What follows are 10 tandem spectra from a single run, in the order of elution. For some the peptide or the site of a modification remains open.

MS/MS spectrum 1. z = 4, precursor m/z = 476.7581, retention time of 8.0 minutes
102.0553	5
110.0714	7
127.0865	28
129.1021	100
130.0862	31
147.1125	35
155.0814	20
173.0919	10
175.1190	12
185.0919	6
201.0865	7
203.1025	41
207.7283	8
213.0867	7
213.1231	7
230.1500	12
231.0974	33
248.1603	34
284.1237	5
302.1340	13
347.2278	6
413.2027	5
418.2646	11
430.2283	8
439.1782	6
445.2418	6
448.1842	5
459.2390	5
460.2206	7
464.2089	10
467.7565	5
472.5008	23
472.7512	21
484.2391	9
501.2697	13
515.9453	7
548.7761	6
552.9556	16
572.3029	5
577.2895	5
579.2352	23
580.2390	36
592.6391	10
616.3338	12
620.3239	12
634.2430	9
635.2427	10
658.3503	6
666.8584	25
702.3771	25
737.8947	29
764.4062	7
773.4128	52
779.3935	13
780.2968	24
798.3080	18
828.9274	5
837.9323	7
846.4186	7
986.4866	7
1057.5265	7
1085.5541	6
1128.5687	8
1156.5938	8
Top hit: KTEAAATTRKPESN[Deamidated]AVTK
Confidence in the match: fairly confident, 95%
Runners-up: none
Monoisotopic mass: 1903.0011 Da; Explained intensity: 72%; Source protein: Microtubule-associated protein 4 (MAP4, P27816); Stretches of unproven order: T8-K10, P11-E12, S13-N14
Peak identities:
* 102.0553 = immonium E
* 129.1021 = y1-H2O
* 130.0862 = y1-NH3
* 147.1125 = y1
* 155.0814 = internal-AT-H2O
* 173.0919 = internal-AT
* 185.0919 = internal-TT-H2O
* 201.0865 = internal-EA
* 203.1025 = internal-TT
* 213.0867 = internal-TE-H2O
* 213.1231 = b2-NH3
* 230.1500 = b2
* 231.0974 = internal-TE
* 248.1603 = y2
* 284.1237 = internal-TEA-H2O
* 302.1340 = internal-TEA
* 347.2278 = y3
* 413.2027 = b4-NH3
* 418.2646 = y4
* 430.2283 = b4
* 472.5008 = precursor-NH3 4+
* 472.7512 = precursor-NH3 4+ M+1
* 484.2391 = b5-NH3
* 501.2697 = b5
* 515.9453 = y15 3+
* 552.9556 = b16 3+
* 572.3029 = b6
* 592.6391 = y17 3+
* 616.3338 = y11 2+
* 620.3239 = y6
* 658.3503 = y12-NH3 2+
* 666.8584 = y12 2+
* 702.3771 = y13 2+
* 737.8947 = y14 2+
* 764.4062 = y15-H2O 2+
* 773.4128 = y15 2+
* 779.3935 = b15 2+
* 828.9274 = b16 2+
* 837.9323 = y16 2+
* 846.4186 = y8

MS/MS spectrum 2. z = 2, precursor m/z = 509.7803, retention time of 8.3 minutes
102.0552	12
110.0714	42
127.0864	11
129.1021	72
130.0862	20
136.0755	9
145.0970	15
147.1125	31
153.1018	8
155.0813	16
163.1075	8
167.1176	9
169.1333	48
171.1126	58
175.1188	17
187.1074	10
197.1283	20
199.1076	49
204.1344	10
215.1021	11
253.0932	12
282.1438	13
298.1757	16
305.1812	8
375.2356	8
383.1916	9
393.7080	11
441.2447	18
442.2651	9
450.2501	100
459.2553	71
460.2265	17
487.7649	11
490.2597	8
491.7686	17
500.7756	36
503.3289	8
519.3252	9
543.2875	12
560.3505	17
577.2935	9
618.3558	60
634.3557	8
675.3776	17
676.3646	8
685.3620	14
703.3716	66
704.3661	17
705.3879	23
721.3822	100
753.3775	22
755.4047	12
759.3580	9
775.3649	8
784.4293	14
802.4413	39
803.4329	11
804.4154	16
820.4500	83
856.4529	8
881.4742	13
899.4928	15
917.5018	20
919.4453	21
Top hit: unassigned

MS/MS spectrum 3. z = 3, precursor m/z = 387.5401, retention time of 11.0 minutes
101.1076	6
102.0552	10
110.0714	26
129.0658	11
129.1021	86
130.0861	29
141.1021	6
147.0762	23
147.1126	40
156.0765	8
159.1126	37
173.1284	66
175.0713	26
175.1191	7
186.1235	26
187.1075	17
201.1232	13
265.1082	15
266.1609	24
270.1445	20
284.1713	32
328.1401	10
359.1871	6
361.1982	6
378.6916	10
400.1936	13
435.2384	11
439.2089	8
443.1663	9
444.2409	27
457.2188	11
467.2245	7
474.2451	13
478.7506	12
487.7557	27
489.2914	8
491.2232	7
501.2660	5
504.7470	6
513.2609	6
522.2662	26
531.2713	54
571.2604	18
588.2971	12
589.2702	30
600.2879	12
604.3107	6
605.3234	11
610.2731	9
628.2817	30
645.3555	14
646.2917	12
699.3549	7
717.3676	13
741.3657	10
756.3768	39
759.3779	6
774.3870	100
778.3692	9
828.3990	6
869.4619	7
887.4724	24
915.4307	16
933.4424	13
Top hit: VSSLGKDW[Trp->Kynurenin]HK
Confidence in the match: fairly confident, 90%
Runners-up: none
Monoisotopic mass: 1159.5986 Da; Explained intensity: 75%; Source protein: Cysteine-rich protein 2 (CRIP2, P52943); Stretches of unproven order: none
Peak identities:
* 101.1076 = immonium K
* 110.0714 = immonium H
* 129.1021 = y1-H2O
* 130.0861 = y1-NH3
* 147.0762 = internal-SS-CO
* 147.1126 = y1
* 159.1126 = a2
* 173.1284 = internal-SL-CO
* 175.0713 = internal-SS
* 186.1235 = internal-GK
* 187.1075 = b2
* 201.1232 = internal-SL
* 266.1609 = y2-H2O
* 284.1713 = y2
* 328.1401 = internal-W[Trp->Kynurenin]H
* 359.1871 = y5 2+
* 378.6916 = y6-H2O 2+
* 435.2384 = y7-H2O 2+
* 443.1663 = internal-DW[Trp->Kynurenin]H
* 444.2409 = b5
* 457.2188 = y3-NH3
* 474.2451 = y3
* 478.7506 = y8-H2O 2+
* 487.7557 = y8 2+
* 491.2232 = internal-GKDW[Trp->Kynurenin]
* 522.2662 = y9-H2O 2+
* 531.2713 = y9 2+
* 571.2604 = y4-H2O
* 589.2702 = y4
* 699.3549 = y5-H2O
* 717.3676 = y5
* 756.3768 = y6-H2O
* 774.3870 = y6
* 869.4619 = y7-H2O
* 887.4724 = y7

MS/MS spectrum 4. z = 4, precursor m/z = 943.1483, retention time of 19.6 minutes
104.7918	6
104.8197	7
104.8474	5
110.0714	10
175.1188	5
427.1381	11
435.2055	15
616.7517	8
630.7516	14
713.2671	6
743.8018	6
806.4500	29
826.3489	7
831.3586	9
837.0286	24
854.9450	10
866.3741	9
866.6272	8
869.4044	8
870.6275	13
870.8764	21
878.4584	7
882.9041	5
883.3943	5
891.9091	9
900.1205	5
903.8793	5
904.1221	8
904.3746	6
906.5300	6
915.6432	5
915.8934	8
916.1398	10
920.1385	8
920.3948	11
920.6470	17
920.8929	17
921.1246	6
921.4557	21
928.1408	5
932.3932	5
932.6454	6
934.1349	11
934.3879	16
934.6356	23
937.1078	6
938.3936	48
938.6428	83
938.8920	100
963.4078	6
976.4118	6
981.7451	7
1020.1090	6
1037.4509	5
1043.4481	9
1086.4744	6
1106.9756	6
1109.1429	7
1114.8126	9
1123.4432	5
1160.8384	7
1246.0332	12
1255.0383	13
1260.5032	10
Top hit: C[Carbamidomethyl]EHSQALHC[Carbamidomethyl]HPEAC[Carbamidomethyl]GPDATC[Carbamidomethyl]VNRPDGRGYTC[Carbamidomethyl]R selected as M+1
Confidence in the match: fairly confident, 90%
Runners-up: none
Monoisotopic mass: 3767.5617 Da; Explained intensity: 56%; Source protein: Basement membrane-specific heparan sulfate proteoglycan core protein (HSPG2, P98160); Stretches of unproven order: C1-E2, S4-A6, P11-E12, A13-D17, A18-D25, G26-C31
Peak identities:
* 110.0714 = immonium H
* 175.1188 = y1
* 427.1381 = b3
* 435.2055 = y7 2+
* 630.7516 = b10 2+
* 713.2671 = b6
* 743.8018 = b12 2+
* 826.3489 = b7
* 837.0286 = y22 3+
* 869.4044 = y7
* 870.6275 = y30 4+
* 870.8764 = y30 4+ M+1
* 882.9041 = y15-H2O 2+
* 883.3943 = y15-NH3 2+
* 891.9091 = y15 2+
* 938.3936 = precursor-H2O 4+
* 938.6428 = precursor-NH3 4+
* 938.8920 = precursor-NH3 4+ M+1
* 963.4078 = b8
* 981.7451 = y25 3+
* 1114.8126 = y29 3+
* 1123.4432 = b9
* 1246.0332 = y22-H2O 2+
* 1255.0383 = y22 2+
* 1260.5032 = b10

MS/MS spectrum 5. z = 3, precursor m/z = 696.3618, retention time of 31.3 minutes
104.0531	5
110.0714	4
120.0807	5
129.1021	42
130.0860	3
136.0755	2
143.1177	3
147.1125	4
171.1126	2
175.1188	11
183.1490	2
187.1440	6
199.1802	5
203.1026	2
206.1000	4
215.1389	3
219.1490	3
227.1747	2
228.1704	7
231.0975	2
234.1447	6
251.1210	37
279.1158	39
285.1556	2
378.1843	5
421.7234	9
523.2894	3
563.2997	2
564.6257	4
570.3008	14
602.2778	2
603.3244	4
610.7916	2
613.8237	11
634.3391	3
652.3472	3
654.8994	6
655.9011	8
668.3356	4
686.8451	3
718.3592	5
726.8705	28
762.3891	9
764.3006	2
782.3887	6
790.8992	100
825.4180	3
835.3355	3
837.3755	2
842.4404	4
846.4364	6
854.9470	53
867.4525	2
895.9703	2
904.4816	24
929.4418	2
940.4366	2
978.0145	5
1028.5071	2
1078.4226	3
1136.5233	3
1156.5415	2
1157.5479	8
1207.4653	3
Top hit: MFVKGAPEGVIDRC[Carbamidomethyl]THIR selected as M+1
Confidence in the match: confident, 99%
Runners-up: none
Monoisotopic mass: 2085.0612 Da; Explained intensity: 73%; Source protein: Sarcoplasmic/endoplasmic reticulum calcium ATPase 2 (ATP2A2, P16615); Stretches of unproven order: P7-E8, G9-D12, R13-I17
Peak identities:
* 104.0531 = immonium M
* 110.0714 = immonium H
* 120.0807 = immonium F
* 175.1188 = y1
* 228.1704 = internal-VK
* 251.1210 = a2
* 279.1158 = b2
* 378.1843 = b3
* 421.7234 = y6 2+
* 563.2997 = b5
* 570.3008 = y15 3+
* 603.3244 = y16 3+
* 613.8237 = y10 2+
* 634.3391 = b6
* 652.3472 = y17 3+
* 718.3592 = y12-NH3 2+
* 726.8705 = y12 2+
* 762.3891 = y13 2+
* 782.3887 = y14-NH3 2+
* 790.8992 = y14 2+
* 825.4180 = y6-NH3
* 842.4404 = y6
* 846.4364 = y15-NH3 2+
* 854.9470 = y15 2+
* 895.9703 = y16-NH3 2+
* 904.4816 = y16 2+
* 940.4366 = y7-NH3
* 978.0145 = y17 2+

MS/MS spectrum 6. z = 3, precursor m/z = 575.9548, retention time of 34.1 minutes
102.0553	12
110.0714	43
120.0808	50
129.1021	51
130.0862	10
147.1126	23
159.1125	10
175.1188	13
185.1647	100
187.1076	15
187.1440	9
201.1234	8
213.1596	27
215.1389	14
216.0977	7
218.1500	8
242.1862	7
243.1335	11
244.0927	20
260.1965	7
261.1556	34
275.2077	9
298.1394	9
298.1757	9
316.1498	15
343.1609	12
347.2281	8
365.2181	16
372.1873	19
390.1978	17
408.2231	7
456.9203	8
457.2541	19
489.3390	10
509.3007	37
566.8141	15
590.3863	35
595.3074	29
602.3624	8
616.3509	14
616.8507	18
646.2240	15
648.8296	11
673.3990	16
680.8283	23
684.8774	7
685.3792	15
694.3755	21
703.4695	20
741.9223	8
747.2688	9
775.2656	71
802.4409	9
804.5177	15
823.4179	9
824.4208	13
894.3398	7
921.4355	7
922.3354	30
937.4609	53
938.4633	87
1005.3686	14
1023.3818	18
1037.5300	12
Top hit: C[Pyro-carbamidomethyl]SSRDGEFTLTTLKK
Confidence in the match: leaning, 65%
Runners-up: none
Peak identities:
* 102.0553 = immonium E
* 120.0808 = immonium F
* 129.1021 = y1-H2O
* 130.0862 = y1-NH3
* 147.1126 = y1
* 275.2077 = y2
* 489.3390 = y4
* 590.3863 = y5
* 646.2240 = b6
* 703.4695 = y6
* 747.2688 = a7
* 775.2656 = b7
* 804.5177 = y7
* 894.3398 = a8
* 922.3354 = b8
* 1005.3686 = b9-H2O
* 1023.3818 = b9

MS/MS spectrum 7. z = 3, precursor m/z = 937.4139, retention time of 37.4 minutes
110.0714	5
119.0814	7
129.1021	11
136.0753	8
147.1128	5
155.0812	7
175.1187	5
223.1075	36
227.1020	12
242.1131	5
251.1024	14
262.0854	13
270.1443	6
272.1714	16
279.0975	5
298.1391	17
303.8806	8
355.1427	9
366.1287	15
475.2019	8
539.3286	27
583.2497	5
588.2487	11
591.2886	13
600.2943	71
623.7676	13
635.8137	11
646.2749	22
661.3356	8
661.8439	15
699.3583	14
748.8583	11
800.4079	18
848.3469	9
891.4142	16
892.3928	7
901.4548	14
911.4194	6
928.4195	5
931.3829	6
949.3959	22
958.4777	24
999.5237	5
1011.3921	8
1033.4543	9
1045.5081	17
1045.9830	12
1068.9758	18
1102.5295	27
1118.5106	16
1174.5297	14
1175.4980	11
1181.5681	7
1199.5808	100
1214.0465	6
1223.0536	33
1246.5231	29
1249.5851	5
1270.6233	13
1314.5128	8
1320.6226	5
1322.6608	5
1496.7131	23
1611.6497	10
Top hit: SYDPPC[Carbamidomethyl]PGHW[Oxidation]TPEAPGSGTTC[Carbamidomethyl]PGLPR
Confidence in the match: leaning, 65%
Runners-up: SYDPPC[Carbamidomethyl]P[Oxidation]GHWTPEAPGSGTTC[Carbamidomethyl]PGLPR (doubtful, 10%)
Peak identities, assuming the first:
* 110.0714 = immonium H
* 136.0753 = immonium Y
* 155.0812 = internal-PG
* 175.1187 = y1
* 223.1075 = a2
* 227.1020 = internal-PE
* 242.1131 = internal-PGS
* 251.1024 = b2
* 262.0854 = internal-TC[Carbamidomethyl]
* 272.1714 = y2
* 279.0975 = internal-YD
* 298.1391 = internal-PEA
* 355.1427 = internal-PPC[Carbamidomethyl]
* 366.1287 = b3
* 539.3286 = y5
* 591.2886 = y12-H2O 2+
* 600.2943 = y12 2+
* 635.8137 = y13 2+
* 646.2749 = internal-PPC[Carbamidomethyl]PGH
* 699.3583 = y6
* 748.8583 = y15 2+
* 800.4079 = y7
* 891.4142 = y17-H2O 2+
* 901.4548 = y8
* 958.4777 = y9
* 1011.3921 = b9
* 1045.5081 = y10
* 1045.9830 = y20 2+
* 1102.5295 = y11
* 1174.5297 = y22 2+
* 1181.5681 = y12-H2O
* 1199.5808 = y12
* 1214.0465 = y23-H2O 2+
* 1223.0536 = y23 2+
* 1270.6233 = y13
* 1314.5128 = b11
* 1496.7131 = y15
* 1611.6497 = b14

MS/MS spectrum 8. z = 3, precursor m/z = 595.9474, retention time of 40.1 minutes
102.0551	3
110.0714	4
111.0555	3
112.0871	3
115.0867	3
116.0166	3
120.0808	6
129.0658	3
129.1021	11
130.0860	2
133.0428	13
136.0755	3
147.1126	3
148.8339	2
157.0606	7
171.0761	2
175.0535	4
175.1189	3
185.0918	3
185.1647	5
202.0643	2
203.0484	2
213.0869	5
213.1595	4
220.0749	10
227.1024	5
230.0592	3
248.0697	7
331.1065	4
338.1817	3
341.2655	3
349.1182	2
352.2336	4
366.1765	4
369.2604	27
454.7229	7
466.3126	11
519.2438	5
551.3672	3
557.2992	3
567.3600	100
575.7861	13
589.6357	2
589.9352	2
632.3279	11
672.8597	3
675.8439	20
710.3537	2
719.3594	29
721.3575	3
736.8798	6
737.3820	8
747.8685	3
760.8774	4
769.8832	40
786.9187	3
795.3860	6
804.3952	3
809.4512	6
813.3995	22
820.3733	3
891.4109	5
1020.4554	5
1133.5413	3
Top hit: not identified

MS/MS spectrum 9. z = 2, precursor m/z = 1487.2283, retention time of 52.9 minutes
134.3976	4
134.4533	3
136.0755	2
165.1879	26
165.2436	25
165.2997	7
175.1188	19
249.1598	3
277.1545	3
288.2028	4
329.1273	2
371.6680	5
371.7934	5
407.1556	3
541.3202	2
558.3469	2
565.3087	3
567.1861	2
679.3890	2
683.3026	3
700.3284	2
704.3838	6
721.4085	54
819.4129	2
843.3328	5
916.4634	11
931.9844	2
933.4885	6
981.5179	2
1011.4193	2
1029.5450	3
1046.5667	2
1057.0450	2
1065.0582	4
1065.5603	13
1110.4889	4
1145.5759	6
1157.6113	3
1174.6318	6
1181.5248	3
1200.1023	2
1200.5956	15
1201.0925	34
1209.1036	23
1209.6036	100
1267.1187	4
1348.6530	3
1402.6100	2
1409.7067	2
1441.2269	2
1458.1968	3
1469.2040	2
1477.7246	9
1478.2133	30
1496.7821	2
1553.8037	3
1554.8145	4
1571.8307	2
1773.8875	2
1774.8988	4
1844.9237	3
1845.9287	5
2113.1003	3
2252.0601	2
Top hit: YIYDQC[Carbamidomethyl]PAVAGYGPIEQLPDYNRIR selected as M+2
Confidence in the match: confident, 99%
Runners-up: none
Monoisotopic mass: 2970.4334 Da; Explained intensity: 70%; Source protein: Cytochrome b-c1 complex subunit 1, mitochondrial (UQCRC1, P31930); Stretches of unproven order: Y1-I2, Y3-D4, P7-A8, G11-E16, P19-D20, N22-R23
Peak identities:
* 136.0755 = immonium Y
* 175.1188 = y1
* 249.1598 = a2
* 277.1545 = b2
* 288.2028 = y2
* 329.1273 = internal-C[Carbamidomethyl]PA
* 407.1556 = internal-YDQ
* 541.3202 = y4-NH3
* 558.3469 = y4
* 567.1861 = internal-YDQC[Carbamidomethyl]
* 683.3026 = b5
* 704.3838 = y5-NH3
* 721.4085 = y5
* 819.4129 = y6-NH3
* 843.3328 = b6
* 916.4634 = y7-NH3
* 933.4885 = y7
* 1011.4193 = b8
* 1029.5450 = y8-NH3
* 1046.5667 = y8
* 1065.0582 = y19 2+
* 1065.5603 = y19 2+ M+1
* 1110.4889 = b9
* 1157.6113 = y9-NH3
* 1174.6318 = y9
* 1181.5248 = b10
* 1200.1023 = y21-H2O 2+
* 1200.5956 = y21-NH3 2+
* 1201.0925 = y21-NH3 2+ M+1
* 1209.1036 = y21 2+
* 1209.6036 = y21 2+ M+1
* 1496.7821 = y12-NH3
* 1553.8037 = y13-NH3
* 1554.8145 = y13-NH3 M+1
* 1773.8875 = y15-NH3
* 1774.8988 = y15-NH3 M+1
* 1844.9237 = y16-NH3
* 1845.9287 = y16-NH3 M+1

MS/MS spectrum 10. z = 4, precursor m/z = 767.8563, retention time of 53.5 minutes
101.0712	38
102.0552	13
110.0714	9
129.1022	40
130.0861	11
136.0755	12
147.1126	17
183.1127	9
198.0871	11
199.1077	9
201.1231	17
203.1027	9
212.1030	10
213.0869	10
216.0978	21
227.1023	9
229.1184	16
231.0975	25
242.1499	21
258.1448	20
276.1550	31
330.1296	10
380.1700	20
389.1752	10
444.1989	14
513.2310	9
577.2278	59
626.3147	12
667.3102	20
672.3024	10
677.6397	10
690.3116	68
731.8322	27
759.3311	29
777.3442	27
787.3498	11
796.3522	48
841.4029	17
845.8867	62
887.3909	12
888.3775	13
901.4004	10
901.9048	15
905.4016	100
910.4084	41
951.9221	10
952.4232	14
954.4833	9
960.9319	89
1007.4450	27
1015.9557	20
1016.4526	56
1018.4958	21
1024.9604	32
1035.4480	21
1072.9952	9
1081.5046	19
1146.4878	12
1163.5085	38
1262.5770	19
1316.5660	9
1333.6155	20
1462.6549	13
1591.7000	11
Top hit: KM[Oxidation]DADLSQLQTEVEEAVQEC[Carbamidomethyl]RNAEEK selected as M+2
Confidence in the match: confident, 99%
Runners-up: none
Monoisotopic mass: 3065.3918 Da; Explained intensity: 91%; Source protein: Myosin-7 (MYH7, P12883); Stretches of unproven order: K1-D5, E19-A23
Peak identities:
* 101.0712 = immonium Q
* 102.0552 = immonium E
* 129.1022 = y1-H2O
* 130.0861 = y1-NH3
* 147.1126 = y1
* 183.1127 = internal-LS-H2O
* 198.0871 = internal-SQ-H2O
* 201.1231 = internal-LS
* 203.1027 = y3 2+
* 213.0869 = internal-TE-H2O
* 216.0978 = internal-SQ
* 229.1184 = internal-DL
* 231.0975 = internal-TE
* 242.1499 = internal-QL
* 258.1448 = y2-H2O
* 276.1550 = y2
* 330.1296 = internal-EEA
* 380.1700 = b7-H2O 2+
* 389.1752 = b7 2+
* 513.2310 = b5-CH4SO
* 577.2278 = b5
* 626.3147 = b6-CH4SO
* 667.3102 = y11 2+
* 672.3024 = b6-H2O
* 690.3116 = b6
* 731.8322 = y12 2+
* 759.3311 = b7-H2O
* 777.3442 = b7
* 787.3498 = y13-H2O 2+
* 796.3522 = y13 2+
* 841.4029 = b8-CH4SO
* 845.8867 = y14 2+
* 887.3909 = b8-H2O
* 888.3775 = b8-NH3
* 901.4004 = y15-H2O 2+
* 901.9048 = y15-H2O 2+ M+1
* 905.4016 = b8
* 910.4084 = y15 2+
* 951.9221 = y16-H2O 2+
* 952.4232 = y16-NH3 2+
* 954.4833 = b9-CH4SO
* 960.9319 = y16 2+
* 1015.9557 = y17-H2O 2+
* 1016.4526 = y17-NH3 2+
* 1024.9604 = y17 2+
* 1035.4480 = y8
* 1072.9952 = y18-NH3 2+
* 1081.5046 = y18 2+
* 1146.4878 = y9-NH3
* 1163.5085 = y9
* 1262.5770 = y10
* 1333.6155 = y11
* 1462.6549 = y12
* 1591.7000 = y13

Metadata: The specimen is from Homo sapiens. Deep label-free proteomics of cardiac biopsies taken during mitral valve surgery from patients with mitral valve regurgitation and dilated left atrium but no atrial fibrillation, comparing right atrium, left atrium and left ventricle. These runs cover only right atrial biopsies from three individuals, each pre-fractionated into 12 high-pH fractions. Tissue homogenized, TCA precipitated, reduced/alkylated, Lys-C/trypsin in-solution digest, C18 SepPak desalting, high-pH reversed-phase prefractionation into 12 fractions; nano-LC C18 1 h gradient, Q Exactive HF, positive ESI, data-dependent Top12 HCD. Sample details: material: right atrium biopsy; clinical group: mitral valve regurgitation; fraction: 2. For digestion, trypsin was used. The spectra were recorded with HCD fragmentation.